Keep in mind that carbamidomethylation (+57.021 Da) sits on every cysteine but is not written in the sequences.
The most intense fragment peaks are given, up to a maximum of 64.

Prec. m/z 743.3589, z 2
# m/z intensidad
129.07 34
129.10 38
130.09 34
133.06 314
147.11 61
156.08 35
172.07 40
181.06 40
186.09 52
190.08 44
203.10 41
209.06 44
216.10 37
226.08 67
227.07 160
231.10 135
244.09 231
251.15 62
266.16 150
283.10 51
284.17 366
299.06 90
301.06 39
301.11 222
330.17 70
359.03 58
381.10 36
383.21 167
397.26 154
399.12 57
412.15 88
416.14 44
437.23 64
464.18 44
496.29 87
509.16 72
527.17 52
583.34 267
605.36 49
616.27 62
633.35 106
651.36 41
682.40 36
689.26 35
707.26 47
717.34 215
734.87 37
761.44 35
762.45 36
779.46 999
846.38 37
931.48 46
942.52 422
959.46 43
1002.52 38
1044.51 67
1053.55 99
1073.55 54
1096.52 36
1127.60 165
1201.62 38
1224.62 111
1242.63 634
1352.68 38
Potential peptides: {"DQN[+0.9840]GQYPVWLHK": "near certain"}
Modifications: deamidation on N3
Calculated mass: 1484.7048 Da
Precursor mass error: -1.1 ppm
Bond coverage: 10 of 11
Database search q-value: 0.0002
Residues whose order the peaks leave open: D1-Q2
Matched peaks: y6+ (779.46); y10+ (1242.63); y7+ (942.52); y2+ (284.17); y4+ (583.34); b2+ (244.09); internal-QN[+0.9840]G (301.11); internal-PVW (383.21); y9+ (1127.60); b2-NH3+ (227.07); y3+ (397.26); y2-H2O+ (266.16); internal-PVWLH (633.35); y8-NH3+ (1053.55); internal-PVWL (496.29); b2-H2O+ (226.08); internal-WLH (437.23); internal-LH (251.15); y1+ (147.11); b4-NH3+ (399.12); b5-NH3+ (527.17); internal-GQ (186.09); b6+ (707.26); internal-N[+0.9840]GQY (464.18); b4+ (416.14); y1-H2O+ (129.10); a2+ (216.10); y5+ (682.40); b6-H2O+ (689.26); y1-NH3+ (130.09)

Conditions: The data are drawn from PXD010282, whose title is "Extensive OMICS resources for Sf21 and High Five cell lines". Species in the dataset: Spodoptera frugiperda and Trichoplusia ni. Conditions of this sample: strain: High Five; material: cells; extract: tryptic peptides, high pH reversed-phase prefractionated; method: MaxQuant Andromeda peak list, HCD FTMS. Enzyme used for proteolysis: trypsin. Fragments with a clear isotope pattern were recalculated as singly charged ions.